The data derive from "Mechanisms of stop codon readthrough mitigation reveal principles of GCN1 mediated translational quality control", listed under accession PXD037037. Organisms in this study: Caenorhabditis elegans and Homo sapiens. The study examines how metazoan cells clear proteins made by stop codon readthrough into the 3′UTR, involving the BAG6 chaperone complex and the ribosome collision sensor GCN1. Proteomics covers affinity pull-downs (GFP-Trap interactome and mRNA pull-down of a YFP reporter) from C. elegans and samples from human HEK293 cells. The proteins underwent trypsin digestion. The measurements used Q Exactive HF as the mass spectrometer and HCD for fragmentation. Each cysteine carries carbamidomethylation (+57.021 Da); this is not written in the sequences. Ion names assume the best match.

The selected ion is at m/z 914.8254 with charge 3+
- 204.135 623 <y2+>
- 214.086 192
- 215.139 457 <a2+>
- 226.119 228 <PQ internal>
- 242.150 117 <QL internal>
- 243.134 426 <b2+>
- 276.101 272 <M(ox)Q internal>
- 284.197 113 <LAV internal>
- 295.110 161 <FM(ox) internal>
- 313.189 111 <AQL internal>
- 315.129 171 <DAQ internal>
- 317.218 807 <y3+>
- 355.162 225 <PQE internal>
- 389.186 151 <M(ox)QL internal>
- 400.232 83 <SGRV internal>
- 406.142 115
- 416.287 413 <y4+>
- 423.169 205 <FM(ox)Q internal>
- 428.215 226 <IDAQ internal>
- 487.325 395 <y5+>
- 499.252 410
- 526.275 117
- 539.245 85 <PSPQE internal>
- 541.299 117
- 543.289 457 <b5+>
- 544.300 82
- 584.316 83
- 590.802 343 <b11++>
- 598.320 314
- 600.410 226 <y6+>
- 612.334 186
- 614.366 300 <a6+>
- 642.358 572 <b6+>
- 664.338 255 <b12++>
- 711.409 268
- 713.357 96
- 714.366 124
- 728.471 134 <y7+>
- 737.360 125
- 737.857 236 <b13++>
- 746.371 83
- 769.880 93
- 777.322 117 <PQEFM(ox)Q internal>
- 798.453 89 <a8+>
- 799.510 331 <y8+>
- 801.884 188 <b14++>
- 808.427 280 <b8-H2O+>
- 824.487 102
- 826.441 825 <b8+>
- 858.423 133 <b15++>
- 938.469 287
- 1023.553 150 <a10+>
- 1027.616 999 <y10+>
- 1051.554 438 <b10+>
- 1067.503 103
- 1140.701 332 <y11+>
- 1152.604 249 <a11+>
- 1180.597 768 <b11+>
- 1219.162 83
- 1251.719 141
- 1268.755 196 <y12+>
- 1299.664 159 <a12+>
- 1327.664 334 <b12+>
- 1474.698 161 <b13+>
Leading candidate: IESGRVPSPQEFM(ox)QLIDAQLAVLGK, 0.99
Modifications: oxidation on M13; Calculated monoisotopic mass: 2741.4422 Da; Error: +4.4 ppm; Intensity explained: 81%; From protein: Thioredoxin reductase-like selenoprotein T homolog selt-1.1 (selt-1.1, Q9U3N5); Position in protein: 208-232; Organism: Caenorhabditis elegans; Measured neutral mass: 2741.454 Da